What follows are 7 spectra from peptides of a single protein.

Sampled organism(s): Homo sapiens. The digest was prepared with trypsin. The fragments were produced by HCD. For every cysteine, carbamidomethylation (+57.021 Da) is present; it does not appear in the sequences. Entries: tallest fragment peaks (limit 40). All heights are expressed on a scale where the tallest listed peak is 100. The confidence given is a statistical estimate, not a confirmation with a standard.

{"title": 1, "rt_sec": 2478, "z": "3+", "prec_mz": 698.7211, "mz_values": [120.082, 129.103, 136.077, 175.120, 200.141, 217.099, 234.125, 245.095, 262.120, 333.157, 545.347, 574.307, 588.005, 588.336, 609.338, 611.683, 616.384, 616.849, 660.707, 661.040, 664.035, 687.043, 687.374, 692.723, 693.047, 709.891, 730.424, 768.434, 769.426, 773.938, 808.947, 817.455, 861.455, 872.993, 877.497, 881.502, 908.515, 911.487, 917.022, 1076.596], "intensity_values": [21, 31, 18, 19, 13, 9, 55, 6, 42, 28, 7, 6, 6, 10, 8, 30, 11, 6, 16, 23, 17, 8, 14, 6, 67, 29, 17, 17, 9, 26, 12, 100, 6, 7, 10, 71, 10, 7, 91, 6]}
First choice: NFAKSKWRQAFNATAVVR
Posterior probability: 0.99
Competing matches: n/a
Marked peaks:
175.12 → y1
545.35 → y5
616.38 → y6
730.42 → y7
877.50 → y8
1076.60 → y10
616.85 → y11++
709.89 → y12++
773.94 → y13++
817.46 → y14++
881.50 → y15++
588.01 → y15+++
917.02 → y16++
611.68 → y16+++
660.71 → y17+++
262.12 → b2
333.16 → b3
609.34 → b10++
861.46 → b15++
808.95 → y14-NH3++
872.99 → y15-NH3++
908.52 → y16-NH3++
245.10 → b2-NH3
234.13 → a2
692.72 → parent-H2O+++
693.05 → parent-NH3+++
200.14 → internal AK
120.08 → immonium F
588.34 → y15+++ isotope
661.04 → y17+++ isotope

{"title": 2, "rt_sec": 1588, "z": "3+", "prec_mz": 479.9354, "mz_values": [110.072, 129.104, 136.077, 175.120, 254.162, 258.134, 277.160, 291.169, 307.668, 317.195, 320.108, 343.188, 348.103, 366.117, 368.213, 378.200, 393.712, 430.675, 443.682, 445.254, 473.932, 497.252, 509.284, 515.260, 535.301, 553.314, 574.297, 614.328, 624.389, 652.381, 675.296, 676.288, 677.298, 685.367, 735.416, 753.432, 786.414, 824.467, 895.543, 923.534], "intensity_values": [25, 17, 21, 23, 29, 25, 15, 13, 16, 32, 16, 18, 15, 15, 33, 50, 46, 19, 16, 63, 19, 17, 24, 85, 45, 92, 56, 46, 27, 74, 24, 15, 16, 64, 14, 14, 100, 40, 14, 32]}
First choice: PRPTTVTAVHSGSK
Posterior probability: 0.99
Competing matches: n/a
Marked peaks:
291.17 → y3
378.20 → y4
515.26 → y5
258.13 → y5++
614.33 → y6
307.67 → y6++
685.37 → y7
343.19 → y7++
786.41 → y8
393.71 → y8++
254.16 → b2
553.31 → b5
277.16 → b5++
652.38 → b6
753.43 → b7
824.47 → b8
923.53 → b9
129.10 → y1-H2O
497.25 → y5-H2O
535.30 → b5-H2O
735.42 → b7-H2O
368.21 → b7-H2O++
624.39 → a6
895.54 → a9
473.93 → parent-H2O+++
110.07 → immonium H

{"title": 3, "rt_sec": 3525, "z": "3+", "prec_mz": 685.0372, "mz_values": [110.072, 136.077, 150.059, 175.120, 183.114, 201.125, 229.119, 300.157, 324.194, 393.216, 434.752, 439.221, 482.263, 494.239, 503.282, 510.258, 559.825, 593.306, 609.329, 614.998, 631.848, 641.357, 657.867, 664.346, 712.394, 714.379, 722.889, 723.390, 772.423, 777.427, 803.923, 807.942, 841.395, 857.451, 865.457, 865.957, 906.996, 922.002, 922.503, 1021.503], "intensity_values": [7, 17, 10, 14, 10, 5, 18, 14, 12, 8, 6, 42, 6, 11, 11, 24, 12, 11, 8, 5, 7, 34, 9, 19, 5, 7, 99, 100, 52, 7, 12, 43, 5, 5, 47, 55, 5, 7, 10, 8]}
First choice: (-17.03)-QVLDAVYYLHRMGIVHR
Posterior probability: 0.99
Competing matches: n/a
Marked peaks:
175.12 → y1
712.39 → y6
434.75 → y7++
503.28 → y8++
559.83 → y9++
641.36 → y10++
722.89 → y11++
772.42 → y12++
807.94 → y13++
865.46 → y14++
922.00 → y15++
615.00 → y15+++
324.19 → b3
439.22 → b4
510.26 → b5
609.33 → b6
593.31 → b10++
714.38 → y11-NH3++
183.11 → a2
482.26 → a5
201.13 → internal LD-CO
229.12 → internal LD
300.16 → internal LDA
110.07 → immonium H
136.08 → immonium Y
723.39 → y11++ isotope
865.96 → y14++ isotope
922.50 → y15++ isotope

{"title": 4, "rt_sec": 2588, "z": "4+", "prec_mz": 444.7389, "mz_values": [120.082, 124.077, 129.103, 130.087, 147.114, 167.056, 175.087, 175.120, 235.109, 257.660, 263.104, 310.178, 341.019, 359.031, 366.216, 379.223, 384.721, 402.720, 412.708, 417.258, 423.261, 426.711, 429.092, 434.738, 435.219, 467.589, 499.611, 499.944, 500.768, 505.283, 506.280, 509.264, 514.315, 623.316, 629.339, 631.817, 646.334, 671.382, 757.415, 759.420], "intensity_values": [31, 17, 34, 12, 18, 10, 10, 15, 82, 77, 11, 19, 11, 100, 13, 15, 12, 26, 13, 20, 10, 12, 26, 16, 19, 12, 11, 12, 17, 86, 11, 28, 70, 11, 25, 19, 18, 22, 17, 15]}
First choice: DFIRNLMEKDPNKR
Posterior probability: 0.99
Competing matches: n/a
Marked peaks:
175.12 → y1
417.26 → y3
514.32 → y4
257.66 → y4++
629.34 → y5
379.22 → y6++
509.26 → y8++
467.59 → y11+++
757.42 → y12++
505.28 → y12+++
263.10 → b2
646.33 → b5
759.42 → b6
631.82 → b10++
434.74 → y7-H2O++
235.11 → a2
120.08 → immonium F

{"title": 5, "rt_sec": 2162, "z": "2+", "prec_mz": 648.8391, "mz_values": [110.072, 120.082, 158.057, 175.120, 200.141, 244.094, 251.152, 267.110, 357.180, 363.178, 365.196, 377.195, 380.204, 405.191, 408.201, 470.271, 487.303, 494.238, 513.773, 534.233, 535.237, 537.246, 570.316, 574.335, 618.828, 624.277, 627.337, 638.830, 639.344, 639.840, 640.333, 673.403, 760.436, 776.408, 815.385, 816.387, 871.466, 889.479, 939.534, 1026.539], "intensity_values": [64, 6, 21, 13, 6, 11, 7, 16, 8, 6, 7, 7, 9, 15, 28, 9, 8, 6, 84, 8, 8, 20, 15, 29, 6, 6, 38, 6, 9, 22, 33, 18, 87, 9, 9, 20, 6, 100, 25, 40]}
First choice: (+43.01)-NIHESVSAQIR
Posterior probability: 0.99
Competing matches: n/a
Marked peaks:
175.12 → y1
487.30 → y4
574.34 → y5
673.40 → y6
760.44 → y7
889.48 → y8
1026.54 → y9
513.77 → y9++
570.32 → y10++
158.06 → b1
408.20 → b3
537.25 → b4
624.28 → b5
470.27 → y4-NH3
871.47 → y8-H2O
380.20 → a3
639.84 → parent-H2O++
640.33 → parent-NH3++
251.15 → internal IH
267.11 → internal HE
110.07 → immonium H

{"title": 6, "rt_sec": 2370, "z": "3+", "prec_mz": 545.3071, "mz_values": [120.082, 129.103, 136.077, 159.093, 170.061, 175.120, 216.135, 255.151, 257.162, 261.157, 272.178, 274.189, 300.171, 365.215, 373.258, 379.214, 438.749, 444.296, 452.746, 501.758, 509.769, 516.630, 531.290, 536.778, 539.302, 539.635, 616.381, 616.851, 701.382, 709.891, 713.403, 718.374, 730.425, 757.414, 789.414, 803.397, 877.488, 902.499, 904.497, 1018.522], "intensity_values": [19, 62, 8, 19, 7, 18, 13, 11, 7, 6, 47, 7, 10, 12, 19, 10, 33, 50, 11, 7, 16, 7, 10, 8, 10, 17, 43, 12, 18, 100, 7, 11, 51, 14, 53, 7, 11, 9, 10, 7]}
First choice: SKWRQAFNATAVVR
Posterior probability: 0.99
Competing matches: n/a
Marked peaks:
175.12 → y1
274.19 → y2
373.26 → y3
444.30 → y4
616.38 → y6
730.43 → y7
877.49 → y8
616.85 → y11++
709.89 → y12++
216.14 → b2
757.41 → b6
379.21 → b6++
452.75 → b7++
1018.52 → b8
509.77 → b8++
257.16 → y2-NH3
713.40 → y7-NH3
701.38 → y12-NH3++
536.78 → b9-NH3++
539.30 → parent-H2O+++
539.64 → parent-NH3+++
120.08 → immonium F
159.09 → immonium W

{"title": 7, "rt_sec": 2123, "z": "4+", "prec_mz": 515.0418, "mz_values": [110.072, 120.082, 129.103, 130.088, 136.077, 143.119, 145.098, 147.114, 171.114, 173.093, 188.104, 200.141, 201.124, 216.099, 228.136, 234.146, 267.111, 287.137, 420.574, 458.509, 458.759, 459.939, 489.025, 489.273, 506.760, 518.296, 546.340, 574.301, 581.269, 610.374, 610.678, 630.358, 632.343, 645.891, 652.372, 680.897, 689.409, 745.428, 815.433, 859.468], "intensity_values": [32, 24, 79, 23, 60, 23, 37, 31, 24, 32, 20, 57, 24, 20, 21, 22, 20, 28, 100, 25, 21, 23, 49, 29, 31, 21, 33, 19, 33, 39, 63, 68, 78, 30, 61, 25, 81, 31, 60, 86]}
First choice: NIHESVSAQIRKNFAKSK
Posterior probability: 0.99
Competing matches: n/a
Marked peaks:
147.11 → y1
234.15 → y2
145.10 → y4+++
546.34 → y9++
610.37 → y10++
645.89 → y11++
689.41 → y12++
459.94 → y12+++
610.68 → y16+++
228.14 → b2
581.27 → b5
129.10 → y1-H2O
130.09 → y1-NH3
680.90 → y12-NH3++
200.14 → a2
287.14 → internal SAQ
110.07 → immonium H
120.08 → immonium F

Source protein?
Calcium/calmodulin-dependent protein kinase type 1D (CAMK1D, Q8IU85).

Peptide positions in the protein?
QVLDAVYYLHRMGIVHR (127-143), DFIRNLMEKDPNKR (254-267), NIHESVSAQIR (288-298), NIHESVSAQIRKNFAKSK (288-305), NFAKSKWRQAFNATAVVR (300-317), SKWRQAFNATAVVR (304-317), PRPTTVTAVHSGSK (372-385).

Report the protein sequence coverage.
19% (75 of 385 residues).